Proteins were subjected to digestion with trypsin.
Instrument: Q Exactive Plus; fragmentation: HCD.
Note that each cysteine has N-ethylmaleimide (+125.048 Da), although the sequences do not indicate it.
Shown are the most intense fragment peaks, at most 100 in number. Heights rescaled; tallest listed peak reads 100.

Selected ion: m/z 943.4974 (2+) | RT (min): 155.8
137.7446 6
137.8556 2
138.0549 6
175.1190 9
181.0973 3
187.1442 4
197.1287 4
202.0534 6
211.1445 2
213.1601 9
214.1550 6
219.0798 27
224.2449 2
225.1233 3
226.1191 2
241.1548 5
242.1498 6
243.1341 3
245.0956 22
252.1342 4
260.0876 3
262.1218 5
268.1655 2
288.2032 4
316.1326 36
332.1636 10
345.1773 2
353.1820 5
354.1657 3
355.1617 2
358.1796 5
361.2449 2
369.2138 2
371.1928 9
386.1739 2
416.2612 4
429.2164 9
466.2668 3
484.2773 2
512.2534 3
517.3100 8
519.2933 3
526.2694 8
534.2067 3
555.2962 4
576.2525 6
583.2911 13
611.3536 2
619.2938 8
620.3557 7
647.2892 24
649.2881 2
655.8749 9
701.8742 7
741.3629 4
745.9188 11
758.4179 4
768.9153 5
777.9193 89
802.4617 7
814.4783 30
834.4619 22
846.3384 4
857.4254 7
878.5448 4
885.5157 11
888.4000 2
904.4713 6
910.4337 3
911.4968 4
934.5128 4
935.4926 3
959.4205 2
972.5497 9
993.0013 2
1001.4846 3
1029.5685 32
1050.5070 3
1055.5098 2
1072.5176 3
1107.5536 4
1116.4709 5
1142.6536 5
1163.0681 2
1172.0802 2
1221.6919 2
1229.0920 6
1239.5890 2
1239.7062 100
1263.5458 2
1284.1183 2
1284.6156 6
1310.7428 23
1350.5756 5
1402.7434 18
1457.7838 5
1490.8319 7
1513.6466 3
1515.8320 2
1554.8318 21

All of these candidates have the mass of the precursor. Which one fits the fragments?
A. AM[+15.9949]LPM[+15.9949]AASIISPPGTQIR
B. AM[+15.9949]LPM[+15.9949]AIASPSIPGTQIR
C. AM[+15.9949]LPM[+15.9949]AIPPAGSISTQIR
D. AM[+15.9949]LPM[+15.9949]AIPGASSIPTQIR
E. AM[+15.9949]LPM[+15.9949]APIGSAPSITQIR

Answer: E, AM[+15.9949]LPM[+15.9949]APIGSAPSITQIR. Matched b and y ions: 17 for A, 17 for B, 19 for C, 22 for D and 25 for E.

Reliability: 99%
Annotated peaks: y1 175.1190, internal LP 211.1445, internal QI-CO 214.1550, b2 219.0798, internal QI 242.1498, internal PM[+15.9949] 245.0956, b3-CH4SO 268.1655, y2 288.2032, internal PM[+15.9949]A 316.1326, b3 332.1636, internal M[+15.9949]LP 358.1796, internal APSI 369.2138, y3 416.2612, b4 429.2164, b5-CH4SO 512.2534, y4 517.3100, internal PM[+15.9949]API 526.2694, b5 576.2525, b6-CH4SO 583.2911, y12-H2O++ 611.3536, a6 619.2938, y12++ 620.3557, b6 647.2892, y13++ 655.8749, y15-CH4SO++ 745.9188, y15-H2O++ 768.9153, y15++ 777.9193, y16-CH4SO++ 802.4617, y7 814.4783, y16++ 834.4619, b8 857.4254, y8 885.5157, precursor-CH4SO++ 911.4968, y9 972.5497, b10 1001.4846, y10 1029.5685, b11 1072.5176, y11 1142.6536, y12-H2O 1221.6919, y12 1239.7062, y13 1310.7428, y14 1457.7838, y15-CH4SO 1490.8319, y15 1554.8318